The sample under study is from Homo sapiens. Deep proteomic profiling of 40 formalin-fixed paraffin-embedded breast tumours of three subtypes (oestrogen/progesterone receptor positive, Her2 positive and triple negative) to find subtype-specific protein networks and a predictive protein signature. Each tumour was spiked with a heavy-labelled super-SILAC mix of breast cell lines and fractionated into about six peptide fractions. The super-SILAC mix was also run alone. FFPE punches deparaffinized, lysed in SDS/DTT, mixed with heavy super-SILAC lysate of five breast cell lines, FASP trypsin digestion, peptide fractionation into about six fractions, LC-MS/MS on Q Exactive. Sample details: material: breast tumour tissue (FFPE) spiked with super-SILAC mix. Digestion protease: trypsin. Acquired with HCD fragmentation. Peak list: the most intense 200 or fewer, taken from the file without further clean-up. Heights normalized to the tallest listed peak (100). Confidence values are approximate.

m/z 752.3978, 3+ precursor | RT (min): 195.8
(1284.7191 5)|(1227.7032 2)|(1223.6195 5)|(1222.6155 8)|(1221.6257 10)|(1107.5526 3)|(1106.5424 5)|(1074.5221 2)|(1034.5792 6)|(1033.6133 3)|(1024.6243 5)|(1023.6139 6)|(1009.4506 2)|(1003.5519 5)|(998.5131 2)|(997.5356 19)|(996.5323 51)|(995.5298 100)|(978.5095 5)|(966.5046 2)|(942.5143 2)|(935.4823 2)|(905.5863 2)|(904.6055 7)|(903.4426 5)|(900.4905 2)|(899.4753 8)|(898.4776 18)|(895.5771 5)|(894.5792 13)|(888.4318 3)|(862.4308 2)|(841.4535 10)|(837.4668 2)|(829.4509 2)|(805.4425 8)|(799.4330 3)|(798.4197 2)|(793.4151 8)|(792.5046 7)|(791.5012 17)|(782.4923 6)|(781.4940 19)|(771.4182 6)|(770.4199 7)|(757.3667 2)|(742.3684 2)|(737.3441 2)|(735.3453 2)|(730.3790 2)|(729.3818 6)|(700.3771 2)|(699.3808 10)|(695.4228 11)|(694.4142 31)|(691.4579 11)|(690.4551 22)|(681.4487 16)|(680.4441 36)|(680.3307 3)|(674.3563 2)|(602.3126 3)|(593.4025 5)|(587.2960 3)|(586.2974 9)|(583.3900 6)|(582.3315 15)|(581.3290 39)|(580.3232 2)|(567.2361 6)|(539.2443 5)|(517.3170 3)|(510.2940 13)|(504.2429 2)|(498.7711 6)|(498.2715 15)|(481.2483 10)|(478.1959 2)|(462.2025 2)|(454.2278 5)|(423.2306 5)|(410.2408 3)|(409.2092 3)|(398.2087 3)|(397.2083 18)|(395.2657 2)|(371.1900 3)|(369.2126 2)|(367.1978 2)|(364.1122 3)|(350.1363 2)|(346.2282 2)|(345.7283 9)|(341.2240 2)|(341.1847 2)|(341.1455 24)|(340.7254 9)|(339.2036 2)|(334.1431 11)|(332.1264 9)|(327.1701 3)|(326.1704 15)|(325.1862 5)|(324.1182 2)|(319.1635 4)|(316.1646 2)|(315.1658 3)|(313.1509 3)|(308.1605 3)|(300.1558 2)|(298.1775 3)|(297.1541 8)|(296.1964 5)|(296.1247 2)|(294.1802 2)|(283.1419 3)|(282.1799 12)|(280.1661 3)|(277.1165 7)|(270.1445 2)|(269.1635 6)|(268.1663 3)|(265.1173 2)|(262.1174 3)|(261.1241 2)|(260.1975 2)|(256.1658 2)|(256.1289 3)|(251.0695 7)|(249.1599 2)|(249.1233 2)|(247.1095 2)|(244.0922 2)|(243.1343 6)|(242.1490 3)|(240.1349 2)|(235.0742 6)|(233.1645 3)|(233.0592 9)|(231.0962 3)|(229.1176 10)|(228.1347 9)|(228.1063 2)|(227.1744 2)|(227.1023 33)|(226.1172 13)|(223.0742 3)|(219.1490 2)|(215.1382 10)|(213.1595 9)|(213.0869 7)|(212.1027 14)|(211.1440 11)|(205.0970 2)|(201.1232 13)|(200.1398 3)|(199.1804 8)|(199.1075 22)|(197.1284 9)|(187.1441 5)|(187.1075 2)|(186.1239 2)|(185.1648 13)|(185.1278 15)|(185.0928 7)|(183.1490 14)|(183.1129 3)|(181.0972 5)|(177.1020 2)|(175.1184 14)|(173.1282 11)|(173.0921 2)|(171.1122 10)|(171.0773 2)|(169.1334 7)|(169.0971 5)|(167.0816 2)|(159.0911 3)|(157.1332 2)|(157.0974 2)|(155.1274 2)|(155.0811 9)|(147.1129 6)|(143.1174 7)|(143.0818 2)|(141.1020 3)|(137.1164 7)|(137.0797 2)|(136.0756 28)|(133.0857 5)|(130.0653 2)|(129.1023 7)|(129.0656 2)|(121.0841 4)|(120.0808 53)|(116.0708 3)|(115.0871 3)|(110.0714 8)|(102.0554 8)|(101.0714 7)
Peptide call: DPLALALPENPEPGAALYTFR
Estimated probability: 0.99
Theoretical neutral mass: 2254.1634 Da; Error: +3.6 ppm; Intensity explained: 43%; Cleavages seen: 15 of 20; From protein: Protocadherin-16 (DCHS1, Q96JQ0); Taxon: Homo sapiens; Measured neutral mass: 2254.172 Da; Order not shown by the fragments: D1-P2, P8-N10, P11-E12, T19-F20
Fragment annotation: E immonium at 102.0554, F immonium at 120.0808, F immonium isotope at 121.0841, Y immonium at 136.0756, Y immonium isotope at 137.0797, y1+ at 175.1184, a2+ at 185.0928, b2+ at 213.0869, PGA internal at 226.1172, ALA internal at 256.1658, PLA internal at 282.1799, PGAA internal at 297.1541, a3+ at 298.1775, b3-H2O+ at 308.1605, b3+ at 326.1704, PEN internal at 341.1455, a4+ at 369.2126, PLAL internal at 395.2657, b4+ at 397.2083, b4+ isotope at 398.2087, PGAAL internal at 410.2408, y3+ at 423.2306, LPEN internal at 454.2278, y9++ at 498.2715, y9++ isotope at 498.7711, b5+ at 510.2940, b6+ at 581.3290, b6+ isotope at 582.3315, y4+ at 586.2974, y4+ isotope at 587.2960, y11-H2O++ at 602.3126, b7+ at 694.4142, b7+ isotope at 695.4228, y5+ at 699.3808, y6+ at 770.4199, y6+ isotope at 771.4182, y7+ at 841.4535, y8+ at 898.4776, y8+ isotope at 899.4753, y9-NH3+ at 978.5095, y9+ at 995.5298, y9+ isotope at 996.5323, y9+ 2nd isotope at 997.5356, y11+ at 1221.6257